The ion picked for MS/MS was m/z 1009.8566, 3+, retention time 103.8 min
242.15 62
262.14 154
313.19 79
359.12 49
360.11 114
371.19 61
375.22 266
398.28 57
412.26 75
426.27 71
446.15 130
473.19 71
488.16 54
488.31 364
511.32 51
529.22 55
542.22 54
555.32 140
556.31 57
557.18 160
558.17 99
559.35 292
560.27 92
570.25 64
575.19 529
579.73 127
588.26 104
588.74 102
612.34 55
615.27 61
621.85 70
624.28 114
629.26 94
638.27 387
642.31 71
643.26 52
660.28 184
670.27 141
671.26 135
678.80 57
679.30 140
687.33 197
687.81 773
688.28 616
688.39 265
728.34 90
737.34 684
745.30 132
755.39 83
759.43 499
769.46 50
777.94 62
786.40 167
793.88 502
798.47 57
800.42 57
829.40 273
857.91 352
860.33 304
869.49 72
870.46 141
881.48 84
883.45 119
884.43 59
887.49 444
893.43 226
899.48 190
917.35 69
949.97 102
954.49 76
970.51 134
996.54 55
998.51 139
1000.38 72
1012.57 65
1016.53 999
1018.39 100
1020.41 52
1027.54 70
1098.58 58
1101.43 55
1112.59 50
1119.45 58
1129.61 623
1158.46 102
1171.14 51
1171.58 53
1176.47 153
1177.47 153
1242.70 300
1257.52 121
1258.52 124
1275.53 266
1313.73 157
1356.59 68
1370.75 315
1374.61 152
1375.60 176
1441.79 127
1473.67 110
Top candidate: SQDDEIGDGTTGVVVLAGALLEQAEALLDK
Assignment confidence: very strong
Calculated monoisotopic mass: 3026.5296 Da; Error: +6.1 ppm; Matched intensity: 58%; Neutral mass: 3026.548 Da
Fragment annotation:
y2: 262.14
y3: 375.22
y4: 488.31
y5: 559.35
y6: 688.39
y7: 759.43
y8: 887.49
y9: 1016.53
y10: 1129.61
y11: 1242.70
y11++: 621.85
y12: 1313.73
y13: 1370.75
y14: 1441.79
y15++: 777.94
b4: 446.15
b5: 575.19
b6: 688.28
b7: 745.30
b8: 860.33
b9: 917.35
b10: 1018.39
b11: 1119.45
b12: 1176.47
b13: 1275.53
b14: 1374.61
b15: 1473.67
y8-NH3: 870.46
y9-H2O: 998.51
y10-NH3: 1112.59
y10-H2O++: 556.31
b5-H2O: 557.18
b6-H2O: 670.27
b10-H2O: 1000.38
b11-H2O: 1101.43
b12-H2O: 1158.46
b13-H2O: 1257.52
b14-H2O: 1356.59
a6: 660.28
internal-LAG: 242.15
internal-LAGA: 313.19
internal-QDD: 359.12
internal-DDE: 360.11
internal-LEQ: 371.19
internal-DDEI: 473.19
internal-QDDE: 488.16
b12 M+1: 1177.47
b13-H2O M+1: 1258.52
b14 M+1: 1375.60

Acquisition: Sample organism: Adineta vaga. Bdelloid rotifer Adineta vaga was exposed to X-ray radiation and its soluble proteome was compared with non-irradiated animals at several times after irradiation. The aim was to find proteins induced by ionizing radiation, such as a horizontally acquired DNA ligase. Sample details: material: whole animal soluble protein extract. Digestion: trypsin. Run on timsTOF Pro.